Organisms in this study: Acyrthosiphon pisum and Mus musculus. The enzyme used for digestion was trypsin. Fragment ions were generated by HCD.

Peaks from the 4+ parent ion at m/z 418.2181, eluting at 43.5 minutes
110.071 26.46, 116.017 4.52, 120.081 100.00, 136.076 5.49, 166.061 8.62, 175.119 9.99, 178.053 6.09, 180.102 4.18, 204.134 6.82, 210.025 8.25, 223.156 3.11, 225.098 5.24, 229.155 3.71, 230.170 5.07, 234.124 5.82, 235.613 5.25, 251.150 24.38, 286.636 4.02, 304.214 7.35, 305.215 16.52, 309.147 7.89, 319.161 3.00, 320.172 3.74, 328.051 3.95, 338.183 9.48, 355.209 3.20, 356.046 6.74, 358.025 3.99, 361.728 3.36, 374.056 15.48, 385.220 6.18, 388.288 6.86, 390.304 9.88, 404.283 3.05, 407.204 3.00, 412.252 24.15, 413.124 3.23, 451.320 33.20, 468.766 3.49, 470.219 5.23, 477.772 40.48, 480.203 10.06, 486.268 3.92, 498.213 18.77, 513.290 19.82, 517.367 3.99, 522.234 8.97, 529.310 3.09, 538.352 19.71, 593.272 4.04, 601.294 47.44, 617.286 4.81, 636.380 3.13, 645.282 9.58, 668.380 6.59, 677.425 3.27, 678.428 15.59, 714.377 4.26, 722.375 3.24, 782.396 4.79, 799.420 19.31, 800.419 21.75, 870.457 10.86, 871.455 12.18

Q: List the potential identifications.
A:
1. IHSC[Carbamidomethyl]FAMTDRK[TMTpro] [confident, 99%]

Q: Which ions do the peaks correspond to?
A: 451.32 -> y1, 304.21 -> y2^2, 361.73 -> y3^2, 412.25 -> y4^2, 477.77 -> y5^2, 513.29 -> y6^2, 251.15 -> b2, 338.18 -> b3, 498.21 -> b4, 645.28 -> b5, 468.77 -> y5-H2O^2, 320.17 -> b3-H2O, 480.20 -> b4-H2O, 223.16 -> a2, 470.22 -> a4, 617.29 -> a5, 225.10 -> int HS, 110.07 -> immonium H, 120.08 -> immonium F, 305.22 -> intact tag

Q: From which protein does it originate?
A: Acyl-Coenzyme A dehydrogenase family, member 12 (Acad12, D3Z7X0, Mus musculus), residues 279 to 289.

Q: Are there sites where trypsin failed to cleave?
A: 1 missed, following R10.

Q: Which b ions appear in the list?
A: b2, b3, b4 and b5.